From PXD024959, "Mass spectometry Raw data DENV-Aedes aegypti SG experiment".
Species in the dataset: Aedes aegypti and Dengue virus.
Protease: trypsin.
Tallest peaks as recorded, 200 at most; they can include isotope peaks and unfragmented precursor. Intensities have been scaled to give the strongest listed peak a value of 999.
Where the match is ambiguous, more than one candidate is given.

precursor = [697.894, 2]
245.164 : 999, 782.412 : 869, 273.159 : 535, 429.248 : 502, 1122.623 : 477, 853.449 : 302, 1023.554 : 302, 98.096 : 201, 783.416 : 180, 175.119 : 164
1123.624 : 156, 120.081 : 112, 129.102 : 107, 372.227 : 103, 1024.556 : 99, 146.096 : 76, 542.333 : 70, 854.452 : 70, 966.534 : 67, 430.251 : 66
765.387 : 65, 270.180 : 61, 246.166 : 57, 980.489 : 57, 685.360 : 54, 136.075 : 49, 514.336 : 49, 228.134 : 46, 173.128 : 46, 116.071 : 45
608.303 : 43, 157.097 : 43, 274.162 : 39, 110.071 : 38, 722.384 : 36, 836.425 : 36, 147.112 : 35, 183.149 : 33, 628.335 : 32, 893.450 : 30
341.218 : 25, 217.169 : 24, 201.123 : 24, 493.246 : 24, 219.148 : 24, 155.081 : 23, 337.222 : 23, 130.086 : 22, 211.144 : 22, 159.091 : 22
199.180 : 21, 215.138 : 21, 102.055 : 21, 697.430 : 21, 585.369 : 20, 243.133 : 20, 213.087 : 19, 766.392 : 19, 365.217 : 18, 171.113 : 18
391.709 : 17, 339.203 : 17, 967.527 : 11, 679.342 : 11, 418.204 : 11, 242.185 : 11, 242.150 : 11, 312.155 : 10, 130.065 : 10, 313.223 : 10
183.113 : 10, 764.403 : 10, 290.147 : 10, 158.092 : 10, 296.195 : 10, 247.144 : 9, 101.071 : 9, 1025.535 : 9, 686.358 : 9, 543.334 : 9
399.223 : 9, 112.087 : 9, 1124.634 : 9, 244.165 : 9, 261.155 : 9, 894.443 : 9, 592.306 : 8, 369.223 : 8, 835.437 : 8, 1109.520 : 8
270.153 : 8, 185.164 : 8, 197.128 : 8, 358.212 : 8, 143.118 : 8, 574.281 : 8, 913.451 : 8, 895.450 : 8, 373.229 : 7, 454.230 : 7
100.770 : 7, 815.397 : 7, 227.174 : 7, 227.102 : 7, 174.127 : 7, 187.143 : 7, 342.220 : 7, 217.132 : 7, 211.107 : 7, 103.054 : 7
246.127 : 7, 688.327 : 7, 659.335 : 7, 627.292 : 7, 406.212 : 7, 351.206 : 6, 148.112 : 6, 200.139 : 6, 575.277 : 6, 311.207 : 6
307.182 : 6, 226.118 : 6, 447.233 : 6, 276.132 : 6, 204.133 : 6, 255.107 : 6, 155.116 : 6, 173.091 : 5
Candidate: [Delta:H(2)C(2)]-FVVGLAPGPIQDR
P(correct): 85%
Could also be: -
Mods: an acetaldehyde adduct on the N-terminus; Theoretical neutral mass: 1393.7718 Da; Explained intensity: 83%; Cleavages seen: 10 of 12; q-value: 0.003; From protein: Uncharacterized protein (110675609, A0A6I8U0E2); Position in protein: 150-162; Species: Aedes aegypti; Precursor neutral mass: 1393.773 Da; Stretches of unproven order: F1-V2, P9-I10
Explained peaks: 101.071 [imm. Q] | 112.087 [imm. R-NH3] | 120.081 [imm. F] | 129.102 [int VG-CO] | 143.118 [int GL-CO] | 146.096 [a1] | 155.081 [int PG] | 157.097 [int VG] | 158.092 [y1-NH3] | 171.113 [int GL] | 175.119 [y1] | 183.149 [int PI-CO] | 211.144 [int PI] | 226.118 [int APG] | 242.150 [int IQ] | 245.164 [a2] | 246.166 [a2 isotope] | 270.180 [int VGL] | 273.159 [b2] | 274.162 [b2 isotope] | 290.147 [y2] | 339.203 [int PIQ] | 341.218 [int VGLA] | 342.220 [int VGLA isotope] | 365.217 [int PGPI] | 372.227 [b3] | 373.229 [b3 isotope] | 391.709 [y7²⁺] | 418.204 [y3] | 429.248 [b4] | 430.251 [b4 isotope] | 454.230 [int PIQD] | 514.336 [a5] | 542.333 [b5] | 543.334 [b5 isotope] | 608.303 [int PGPIQD] | 628.335 [y5] | 685.360 [y6] | 686.358 [y6 isotope] | 764.403 [y7-H2O] | 765.387 [y7-NH3] | 766.392 [y7-NH3 isotope] | 782.412 [y7] | 783.416 [y7 isotope] | 835.437 [y8-H2O] | 836.425 [y8-NH3] | 853.449 [y8] | 854.452 [y8 isotope] | 966.534 [y9] | 1023.554 [y10] | 1024.556 [y10 isotope] | 1122.623 [y11] | 1123.624 [y11 isotope] | 1124.634 [y11 2nd isotope]